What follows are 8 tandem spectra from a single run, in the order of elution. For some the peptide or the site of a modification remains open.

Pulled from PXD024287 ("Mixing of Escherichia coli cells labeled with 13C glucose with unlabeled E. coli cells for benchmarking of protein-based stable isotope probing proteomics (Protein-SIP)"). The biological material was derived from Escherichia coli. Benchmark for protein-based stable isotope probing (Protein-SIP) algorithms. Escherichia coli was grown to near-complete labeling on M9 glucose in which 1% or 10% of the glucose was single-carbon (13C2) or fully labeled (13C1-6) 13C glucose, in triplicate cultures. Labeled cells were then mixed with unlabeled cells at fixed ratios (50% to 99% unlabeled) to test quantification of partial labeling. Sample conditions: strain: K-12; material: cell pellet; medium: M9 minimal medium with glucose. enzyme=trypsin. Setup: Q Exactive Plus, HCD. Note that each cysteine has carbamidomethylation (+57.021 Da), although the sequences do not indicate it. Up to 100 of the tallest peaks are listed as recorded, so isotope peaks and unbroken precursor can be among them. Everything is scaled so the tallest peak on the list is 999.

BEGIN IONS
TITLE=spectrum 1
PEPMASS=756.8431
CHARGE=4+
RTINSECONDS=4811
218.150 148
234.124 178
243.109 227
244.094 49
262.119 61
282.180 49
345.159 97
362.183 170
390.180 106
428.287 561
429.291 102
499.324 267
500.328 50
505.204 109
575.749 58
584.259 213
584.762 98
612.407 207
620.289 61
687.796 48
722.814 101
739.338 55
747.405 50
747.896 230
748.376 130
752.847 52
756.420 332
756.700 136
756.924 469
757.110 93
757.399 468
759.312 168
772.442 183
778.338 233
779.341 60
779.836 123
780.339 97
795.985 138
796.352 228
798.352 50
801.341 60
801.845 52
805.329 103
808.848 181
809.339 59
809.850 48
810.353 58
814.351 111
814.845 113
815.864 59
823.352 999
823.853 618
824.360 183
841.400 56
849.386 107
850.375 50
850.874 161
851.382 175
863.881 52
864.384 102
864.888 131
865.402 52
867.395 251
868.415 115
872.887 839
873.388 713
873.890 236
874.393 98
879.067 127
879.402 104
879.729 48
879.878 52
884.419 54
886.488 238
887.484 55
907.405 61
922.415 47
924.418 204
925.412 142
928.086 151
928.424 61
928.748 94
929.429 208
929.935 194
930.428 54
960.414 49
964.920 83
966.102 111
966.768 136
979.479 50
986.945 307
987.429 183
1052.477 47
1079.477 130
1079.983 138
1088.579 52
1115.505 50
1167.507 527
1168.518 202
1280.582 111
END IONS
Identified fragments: none
Peptide candidates: unknown

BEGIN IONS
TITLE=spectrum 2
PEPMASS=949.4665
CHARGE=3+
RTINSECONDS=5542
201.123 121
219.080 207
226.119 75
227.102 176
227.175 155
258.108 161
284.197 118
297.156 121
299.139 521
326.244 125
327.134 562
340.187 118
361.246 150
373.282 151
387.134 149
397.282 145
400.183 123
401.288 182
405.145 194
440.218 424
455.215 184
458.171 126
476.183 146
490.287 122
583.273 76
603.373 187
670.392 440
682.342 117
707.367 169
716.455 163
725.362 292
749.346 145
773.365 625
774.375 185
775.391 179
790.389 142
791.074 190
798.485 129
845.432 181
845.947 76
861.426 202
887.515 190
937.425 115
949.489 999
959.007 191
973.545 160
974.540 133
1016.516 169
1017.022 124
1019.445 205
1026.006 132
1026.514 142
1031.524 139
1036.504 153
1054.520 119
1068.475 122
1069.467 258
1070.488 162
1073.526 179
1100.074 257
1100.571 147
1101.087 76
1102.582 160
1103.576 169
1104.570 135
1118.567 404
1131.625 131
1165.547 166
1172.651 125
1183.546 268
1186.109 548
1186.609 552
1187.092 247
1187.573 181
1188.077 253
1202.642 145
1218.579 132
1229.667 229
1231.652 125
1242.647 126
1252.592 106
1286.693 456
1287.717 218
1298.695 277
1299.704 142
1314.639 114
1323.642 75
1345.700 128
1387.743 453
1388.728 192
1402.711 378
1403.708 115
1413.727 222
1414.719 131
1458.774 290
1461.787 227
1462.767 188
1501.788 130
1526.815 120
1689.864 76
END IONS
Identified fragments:
y3	401.29
y6	670.39
y7	798.49
y12	1298.70
y13	1413.73
y13^2	707.37
y14	1526.82
y15	1689.86
y15^2	845.43
y18^2	959.01
y19^2	1016.52
y22^2	1186.11
y25^2	1314.64
b2	219.08
b4	405.15
b5	476.18
b4-18	387.13
b5-18	458.17
ADA internal	258.11
PEI internal	340.19
PEID internal	455.22
PEIDGA internal	583.27
y19^2+i	1017.02
y22^2+i	1186.61
y12+i	1299.70
y13+i	1414.72
Peptide candidates:
1. SMADAPEIDGAVYLN(deam)GETNVKPGDILR | 0.90
Mass error: -1.0 ppm; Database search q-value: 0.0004

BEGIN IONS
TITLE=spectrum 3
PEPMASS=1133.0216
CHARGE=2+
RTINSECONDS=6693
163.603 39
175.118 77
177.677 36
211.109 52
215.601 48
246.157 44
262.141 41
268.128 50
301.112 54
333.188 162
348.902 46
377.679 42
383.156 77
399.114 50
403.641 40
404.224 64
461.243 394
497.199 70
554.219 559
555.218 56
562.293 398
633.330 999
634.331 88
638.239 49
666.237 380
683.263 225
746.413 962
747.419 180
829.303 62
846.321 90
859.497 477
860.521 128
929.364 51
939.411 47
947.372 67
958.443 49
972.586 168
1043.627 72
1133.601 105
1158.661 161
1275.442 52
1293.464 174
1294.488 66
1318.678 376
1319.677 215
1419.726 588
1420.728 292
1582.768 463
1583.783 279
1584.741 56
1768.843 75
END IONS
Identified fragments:
y1	175.12
y2	246.16
y3	333.19
y4	404.22
y5	461.24
y6	562.29
y7	633.33
y8	746.41
y9	859.50
y10	972.59
y11	1043.63
y12	1158.66
y13	1318.68
y14	1419.73
y15	1582.77
y17	1768.84
b2	211.11
b3	268.13
b4	383.16
b5	497.20
b6	554.22
b7	683.26
b8	846.32
b9	947.37
b12	1293.46
b7-17	666.24
b8-17	829.30
b9-18	929.36
b12-18	1275.44
NGE internal	301.11
b6+i	555.22
y7+i	634.33
y8+i	747.42
y13+i	1319.68
y14+i	1420.73
y15+i	1583.78
Peptide candidates:
1. LN(-nh3)GDNGEYTCDALIIATGASAR | 0.70

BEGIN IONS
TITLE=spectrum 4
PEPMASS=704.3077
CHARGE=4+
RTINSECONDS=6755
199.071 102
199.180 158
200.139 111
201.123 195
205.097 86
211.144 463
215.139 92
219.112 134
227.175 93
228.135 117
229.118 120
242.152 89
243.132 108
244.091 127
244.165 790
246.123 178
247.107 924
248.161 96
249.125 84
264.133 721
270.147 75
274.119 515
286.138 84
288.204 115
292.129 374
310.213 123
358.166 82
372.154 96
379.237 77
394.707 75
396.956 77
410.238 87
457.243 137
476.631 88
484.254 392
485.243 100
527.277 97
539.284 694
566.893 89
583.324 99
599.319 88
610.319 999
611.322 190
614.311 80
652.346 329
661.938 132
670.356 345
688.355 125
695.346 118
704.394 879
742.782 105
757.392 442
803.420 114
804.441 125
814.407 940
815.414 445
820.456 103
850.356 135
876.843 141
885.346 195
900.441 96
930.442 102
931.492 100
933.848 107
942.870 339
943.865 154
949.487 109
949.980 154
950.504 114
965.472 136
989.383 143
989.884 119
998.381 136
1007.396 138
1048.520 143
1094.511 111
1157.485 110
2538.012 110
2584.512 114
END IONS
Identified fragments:
y2	248.16
y4	539.28
y4^2	270.15
y5	610.32
y6	757.39
y7	814.41
y12^2	742.78
y15^2	885.35
y16^2	942.87
y17^2	1007.40
b2	292.13
b6	688.36
y15-17^2	876.84
y16-18^2	933.85
y17-18^2	998.38
b2-18	274.12
b3-17	372.15
b4-18	484.25
b4-17	485.24
b5-18	583.32
b6-18	670.36
a2	264.13
SI internal	201.12
GF internal	205.10
PI internal	211.14
IE-28 internal	215.14
FA internal	219.11
LD internal	229.12
IE internal	243.13
DGL internal	286.14
PIV internal	310.21
y5+i	611.32
y7+i	815.41
Peptide candidates:
1. QYPIVSIEDGLDESDWDGFAYQTK with a calcium ion in place of two protons (+37.947 Da); the site is not settled | 0.40

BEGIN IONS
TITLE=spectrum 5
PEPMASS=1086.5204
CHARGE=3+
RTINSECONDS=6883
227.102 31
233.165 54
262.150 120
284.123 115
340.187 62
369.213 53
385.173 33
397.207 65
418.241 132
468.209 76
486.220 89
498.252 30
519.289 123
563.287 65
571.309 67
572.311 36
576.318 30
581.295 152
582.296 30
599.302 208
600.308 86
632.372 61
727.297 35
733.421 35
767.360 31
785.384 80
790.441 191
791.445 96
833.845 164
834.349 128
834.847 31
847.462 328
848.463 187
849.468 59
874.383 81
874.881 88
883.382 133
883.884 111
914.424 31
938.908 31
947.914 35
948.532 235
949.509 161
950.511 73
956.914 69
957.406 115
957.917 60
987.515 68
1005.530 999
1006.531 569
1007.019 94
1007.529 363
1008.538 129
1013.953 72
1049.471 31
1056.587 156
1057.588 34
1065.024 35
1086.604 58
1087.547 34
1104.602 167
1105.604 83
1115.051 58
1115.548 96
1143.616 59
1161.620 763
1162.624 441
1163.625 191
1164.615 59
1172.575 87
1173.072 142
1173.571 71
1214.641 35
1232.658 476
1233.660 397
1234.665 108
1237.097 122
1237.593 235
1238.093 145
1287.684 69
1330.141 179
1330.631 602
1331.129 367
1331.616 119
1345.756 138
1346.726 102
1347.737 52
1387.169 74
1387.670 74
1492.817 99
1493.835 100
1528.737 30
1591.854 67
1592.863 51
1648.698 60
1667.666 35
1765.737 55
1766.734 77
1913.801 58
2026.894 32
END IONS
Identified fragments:
y2	262.15
y4	418.24
y5	519.29
y6	632.37
y7	733.42
y8	790.44
y9	847.46
y11	1005.53
y12	1104.60
y13	1161.62
y14	1232.66
y15	1345.76
y16	1492.82
y21^2	1007.02
y23^2	1115.05
y24^2	1172.58
y25^2	1237.10
y26^2	1330.14
b5	486.22
b6	599.30
b7	785.38
b8	914.42
b16	1765.74
y11-18	987.52
y13-18	1143.62
y14-18	1214.64
b5-18	468.21
b6-18	581.30
b7-18	767.36
a6	571.31
PE internal	227.10
GPE internal	284.12
PEI internal	340.19
TGPE internal	385.17
GPEI internal	397.21
a6+i	572.31
b6-18+i	582.30
b6+i	600.31
y8+i	791.45
y9+i	848.46
y9+2i	849.47
y11+i	1006.53
y11+2i	1007.53
y11+3i	1008.54
y12+i	1105.60
y23^2+i	1115.55
y13+i	1162.62
y13+2i	1163.63
y24^2+i	1173.07
y24^2+2i	1173.57
y14+i	1233.66
y14+2i	1234.67
y25^2+i	1237.59
y25^2+2i	1238.09
b16+i	1766.73
Peptide candidates:
1. TTGPEIWEDTDGQVDVFIAGVGTGGTLTGVSR and a sodium ion in place of a proton (+21.982 Da), position not fixed by the fragments | 0.90

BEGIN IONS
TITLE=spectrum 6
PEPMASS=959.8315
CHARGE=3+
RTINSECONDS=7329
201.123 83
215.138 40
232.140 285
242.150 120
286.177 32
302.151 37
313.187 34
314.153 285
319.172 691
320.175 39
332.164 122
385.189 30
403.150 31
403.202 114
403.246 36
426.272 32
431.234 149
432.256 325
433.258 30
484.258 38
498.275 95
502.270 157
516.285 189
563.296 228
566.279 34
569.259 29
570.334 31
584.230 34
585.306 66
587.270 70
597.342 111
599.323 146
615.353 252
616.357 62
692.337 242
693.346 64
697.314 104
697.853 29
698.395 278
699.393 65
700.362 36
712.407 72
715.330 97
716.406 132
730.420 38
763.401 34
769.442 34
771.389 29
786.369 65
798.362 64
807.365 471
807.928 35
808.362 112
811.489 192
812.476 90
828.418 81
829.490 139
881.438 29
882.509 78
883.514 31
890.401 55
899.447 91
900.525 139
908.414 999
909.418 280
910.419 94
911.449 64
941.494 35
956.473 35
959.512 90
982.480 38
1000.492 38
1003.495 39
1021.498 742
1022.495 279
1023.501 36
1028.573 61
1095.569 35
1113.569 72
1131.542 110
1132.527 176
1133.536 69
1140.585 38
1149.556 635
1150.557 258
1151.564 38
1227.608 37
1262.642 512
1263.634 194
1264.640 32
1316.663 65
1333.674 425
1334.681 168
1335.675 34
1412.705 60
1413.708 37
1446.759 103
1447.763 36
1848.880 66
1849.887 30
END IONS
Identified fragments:
y2	232.14
y3	319.17
y4	432.26
y5	563.30
y6	692.34
y7	807.37
y8	908.41
y9	1021.50
y10	1149.56
y11	1262.64
y12	1333.67
y13	1446.76
y17	1848.88
b2	201.12
b3	332.16
b4	431.23
b5	502.27
b6	615.35
b7	716.41
b8	829.49
b9	900.53
b10	1028.57
y3-17	302.15
y8-18	890.40
y9-18	1003.50
y10-18	1131.54
y10-17	1132.53
y10-18^2	566.28
y12-17	1316.66
b3-18	314.15
b5-18	484.26
b6-18	597.34
b7-18	698.40
b9-18	882.51
b14-18	1412.71
LT internal	215.14
LQ internal	242.15
ALT internal	286.18
LAQ internal	313.19
TMVA internal	403.20
LALQ internal	426.27
y3+i	320.18
y4+i	433.26
b6+i	616.36
y6+i	693.35
b7-18+i	699.39
y7+i	808.36
b9-18+i	883.51
y8+i	909.42
y8+2i	910.42
y9+i	1022.50
y9+2i	1023.50
y10-17+i	1133.54
y10+i	1150.56
y10+2i	1151.56
y11+i	1263.63
y11+2i	1264.64
y12+i	1334.68
y12+2i	1335.68
b14-18+i	1413.71
y13+i	1447.76
y17+i	1849.89
Peptide candidates:
1. VTMVALTLAQGDETLALQLTDEMLSGR as its M+1 isotope | 0.99
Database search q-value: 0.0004

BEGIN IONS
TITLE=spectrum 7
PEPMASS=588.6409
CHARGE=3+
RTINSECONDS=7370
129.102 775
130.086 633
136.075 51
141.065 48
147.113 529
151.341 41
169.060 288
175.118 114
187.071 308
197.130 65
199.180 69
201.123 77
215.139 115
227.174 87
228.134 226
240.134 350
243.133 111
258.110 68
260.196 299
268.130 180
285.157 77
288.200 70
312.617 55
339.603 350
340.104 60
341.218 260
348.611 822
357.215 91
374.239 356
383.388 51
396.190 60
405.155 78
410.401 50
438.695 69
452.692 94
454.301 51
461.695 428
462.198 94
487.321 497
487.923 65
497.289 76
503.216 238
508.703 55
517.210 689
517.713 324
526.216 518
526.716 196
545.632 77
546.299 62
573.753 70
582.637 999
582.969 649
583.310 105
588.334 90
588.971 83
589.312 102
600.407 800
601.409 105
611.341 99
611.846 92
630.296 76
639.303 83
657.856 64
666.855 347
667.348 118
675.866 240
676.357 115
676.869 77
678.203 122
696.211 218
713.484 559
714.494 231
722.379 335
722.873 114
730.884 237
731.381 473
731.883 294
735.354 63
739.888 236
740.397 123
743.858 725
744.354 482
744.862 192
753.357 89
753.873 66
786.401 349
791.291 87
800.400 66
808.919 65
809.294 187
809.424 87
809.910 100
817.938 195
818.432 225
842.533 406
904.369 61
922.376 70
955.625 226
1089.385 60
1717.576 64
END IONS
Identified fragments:
y1	147.11
y2	260.20
y3	374.24
y4	487.32
y5	600.41
y6	713.48
y7	842.53
y8	955.63
y10^2	611.34
y11^2	675.87
y12^2	739.89
y14^2	817.94
b2	187.07
b6	696.21
b7	809.29
b8	922.38
y1-18	129.10
y1-17	130.09
y3-17	357.22
y11-18^2	666.86
y11-17^2	667.35
y12-18^2	730.88
y12-17^2	731.38
y14-18^2	808.92
y14-17^2	809.42
b2-18	169.06
b3-18	268.13
b4-18	396.19
b5-17	526.22
b6-18	678.20
b7-18	791.29
b8-18	904.37
prec-18^3	582.64
IL-28 internal	199.18
LE-28 internal	215.14
IL internal	227.17
VQ internal	228.13
LE internal	243.13
QE internal	258.11
GVQ internal	285.16
LLN internal	341.22
ILLN internal	454.30
prec-18^3+i	582.97
y5+i	601.41
y10^2+i	611.85
y6+i	714.49
y12-17^2+i	731.88
y12^2+i	740.40
Peptide candidates:
1. EGVQEDILEILLNLK plus a calcium ion in place of two protons (+37.947 Da), site not determined | 0.90

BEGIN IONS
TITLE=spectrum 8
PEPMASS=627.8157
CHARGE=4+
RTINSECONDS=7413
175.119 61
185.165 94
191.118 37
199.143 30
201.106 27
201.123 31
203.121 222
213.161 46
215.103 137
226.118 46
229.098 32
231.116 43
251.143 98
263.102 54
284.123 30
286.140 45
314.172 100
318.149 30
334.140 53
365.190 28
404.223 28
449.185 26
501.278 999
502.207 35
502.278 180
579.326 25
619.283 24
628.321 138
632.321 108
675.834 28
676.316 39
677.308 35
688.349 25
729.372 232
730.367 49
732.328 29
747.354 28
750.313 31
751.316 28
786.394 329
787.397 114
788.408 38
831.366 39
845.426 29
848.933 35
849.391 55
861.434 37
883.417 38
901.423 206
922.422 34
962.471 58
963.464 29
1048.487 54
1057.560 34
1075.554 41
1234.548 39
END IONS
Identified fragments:
y1	175.12
y3	404.22
y4	501.28
y4^2	251.14
y5	632.32
y6	729.37
y6^2	365.19
y7	786.39
y8	901.42
y9	1048.49
y11	1234.55
b2	231.12
b3	318.15
b4	449.19
b7	750.31
b8	849.39
b9	962.47
b10	1075.55
y8-18	883.42
b8-18	831.37
a2	203.12
VL-28 internal	185.17
VV internal	199.14
PM-28 internal	201.11
VL internal	213.16
VD internal	215.10
PQ internal	226.12
PM internal	229.10
FD internal	263.10
VDA internal	286.14
VVD internal	314.17
DAF internal	334.14
y4+i	502.28
b7+i	751.32
y7+i	787.40
Peptide candidates:
1. VMSMVDSVLLVVDAFDGPMPQTR as its M+1 isotope | 0.99
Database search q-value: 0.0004